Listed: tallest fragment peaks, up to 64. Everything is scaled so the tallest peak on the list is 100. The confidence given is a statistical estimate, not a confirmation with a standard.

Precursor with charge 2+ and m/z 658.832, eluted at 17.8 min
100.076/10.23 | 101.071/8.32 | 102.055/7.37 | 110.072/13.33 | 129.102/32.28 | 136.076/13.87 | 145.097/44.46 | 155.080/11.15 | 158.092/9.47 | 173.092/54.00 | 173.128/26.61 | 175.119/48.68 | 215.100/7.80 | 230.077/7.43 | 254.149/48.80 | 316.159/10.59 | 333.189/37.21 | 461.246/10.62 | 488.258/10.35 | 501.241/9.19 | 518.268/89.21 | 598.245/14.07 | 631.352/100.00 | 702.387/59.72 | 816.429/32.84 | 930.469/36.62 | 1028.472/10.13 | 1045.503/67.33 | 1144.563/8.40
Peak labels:
101.071	imm Q
145.097	a2
155.080	b2-18
158.092	y1-17
173.092	b2
175.119	y1
215.100	int(VD)
230.077	int(DN)
254.149	b3-18
316.159	y3-17
333.189	y3
461.246	y4
501.241	y5-17
518.268	y5
598.245	b6-17
631.352	y6
702.387	y7
816.429	y8
930.469	y9
1028.472	y10-17
1045.503	y10
1144.563	y11
Call: ATVDNNALGQGTR
Confidence in the match: 0.99
Mods: none
Matched intensity: 86%
Cleavages seen: 10 of 12
Precursor neutral mass: 1315.649 Da

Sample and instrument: Peptides were produced with trypsin as the protease. MS instrument: Q Exactive.